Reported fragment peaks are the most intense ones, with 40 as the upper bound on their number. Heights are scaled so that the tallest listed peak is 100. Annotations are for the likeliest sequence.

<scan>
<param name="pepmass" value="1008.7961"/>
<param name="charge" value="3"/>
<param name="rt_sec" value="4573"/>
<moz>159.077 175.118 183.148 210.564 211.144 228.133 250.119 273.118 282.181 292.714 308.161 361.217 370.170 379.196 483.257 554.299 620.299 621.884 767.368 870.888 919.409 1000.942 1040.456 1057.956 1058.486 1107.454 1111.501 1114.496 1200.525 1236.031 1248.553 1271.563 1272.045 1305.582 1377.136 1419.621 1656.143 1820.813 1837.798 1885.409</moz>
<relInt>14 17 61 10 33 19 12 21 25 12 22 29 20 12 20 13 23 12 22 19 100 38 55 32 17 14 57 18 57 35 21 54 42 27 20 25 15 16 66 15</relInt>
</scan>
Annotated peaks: y1 +R (175.118), y3 +VS (361.217), y6 +GSD (620.299), y7 +F (767.368), y10 +GSE (1040.456), y11 +A (1111.501), y12 +H (1248.553), y13 +G (1305.582), y14 +N (1419.621), y17^2 +TGY (870.888), y18 +P (1837.798), y18^2 (919.409), y19^2 +Y (1000.942), y20^2 +N (1057.956), y21^2 +I (1114.496), y23^2 +GD (1200.525), y24^2 +A (1236.031), y25^2 +A (1271.563), b2 +SA (159.077), b3 +N (273.118), b4 +P (370.170), b5 +I (483.257), b6 +A (554.299), y18-NH3 (1820.813), internal PI-CO (183.148), internal PI (211.144), internal IN (228.133), internal PIA (282.181)
Ranked matches:
1. SANPIAAGDINYPTGYNGHAGSEFGSDVSR (confidence 99%)
Chemical formula: C129H190N38O47 | Monoisotopic mass: 3023.3646 Da | Mass error: +0.6 ppm | Matched intensity: 82% | Measured neutral mass: 3023.366 Da | Order taken from the database: S1-A2, G8-D9, T14-Y16, G21-E23, G25-D27, V28-S29

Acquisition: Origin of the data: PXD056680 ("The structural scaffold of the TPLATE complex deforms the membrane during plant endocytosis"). The sample was sourced from Arabidopsis thaliana. The study determines the structure and flexibility of the plant TPLATE endocytic complex by integrative structural approaches including crosslinking mass spectrometry. Cleaved with trypsin.